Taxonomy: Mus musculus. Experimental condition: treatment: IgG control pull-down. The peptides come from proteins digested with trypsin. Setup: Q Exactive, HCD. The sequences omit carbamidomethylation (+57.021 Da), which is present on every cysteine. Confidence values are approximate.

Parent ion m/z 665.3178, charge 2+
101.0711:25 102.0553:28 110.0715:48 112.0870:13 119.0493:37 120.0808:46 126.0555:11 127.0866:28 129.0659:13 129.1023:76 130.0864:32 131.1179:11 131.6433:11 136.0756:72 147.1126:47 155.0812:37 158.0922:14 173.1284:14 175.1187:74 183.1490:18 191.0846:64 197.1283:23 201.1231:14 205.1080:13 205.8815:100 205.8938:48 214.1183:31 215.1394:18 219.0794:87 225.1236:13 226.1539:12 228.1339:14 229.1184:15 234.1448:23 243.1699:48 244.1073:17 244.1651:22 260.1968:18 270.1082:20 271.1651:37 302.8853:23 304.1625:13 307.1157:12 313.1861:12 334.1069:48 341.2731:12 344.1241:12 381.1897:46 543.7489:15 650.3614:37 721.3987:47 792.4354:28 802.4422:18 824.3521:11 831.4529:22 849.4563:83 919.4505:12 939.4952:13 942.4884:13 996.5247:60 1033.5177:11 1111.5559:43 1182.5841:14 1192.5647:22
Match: M(+15.99)ADFGAAAQYLR
How sure: 0.99
Modifications: oxidation on M1; Formula: C58H88N16O18S; Error: +2.0 ppm; Explained intensity: 44%; Cleavages seen: 8 of 11; Protein: Myosin-6 (Myh6, Q02566); Residues: 6-17; Precursor neutral mass: 1328.621 Da; Peptide ends: one end was not made by the enzyme
Annotated peaks:
101.0711 25 immonium Q
102.0553 28 ?
110.0715 48 ?
112.0870 13 immonium R-NH3
119.0493 37 ?
120.0808 46 immonium F
126.0555 11 ?
127.0866 28 ?
129.0659 13 ?
129.1023 76 ?
130.0864 32 ?
131.1179 11 ?
131.6433 11 ?
136.0756 72 immonium Y
147.1126 47 ?
155.0812 37 b2-CH4SO
158.0922 14 y1-NH3
173.1284 14 ?
175.1187 74 y1
183.1490 18 ?
191.0846 64 a2
197.1283 23 ?
201.1231 14 ?
205.1080 13 ?
205.8815 100 ?
205.8938 48 ?
214.1183 31 AAA internal
215.1394 18 ?
219.0794 87 b2
225.1236 13 ?
226.1539 12 ?
228.1339 14 ?
229.1184 15 ?
234.1448 23 ?
243.1699 48 ?
244.1073 17 ?
244.1651 22 ?
260.1968 18 ?
270.1082 20 b3-CH4SO
271.1651 37 ?
302.8853 23 ?
304.1625 13 ?
307.1157 12 ?
313.1861 12 ?
334.1069 48 b3
341.2731 12 ?
344.1241 12 ?
381.1897 46 ?
543.7489 15 ?
650.3614 37 y5
721.3987 47 y6
792.4354 28 y7
802.4422 18 ?
824.3521 11 ?
831.4529 22 ?
849.4563 83 y8
919.4505 12 ?
939.4952 13 ?
942.4884 13 ?
996.5247 60 y9
1033.5177 11 ?
1111.5559 43 y10
1182.5841 14 y11
1192.5647 22 ?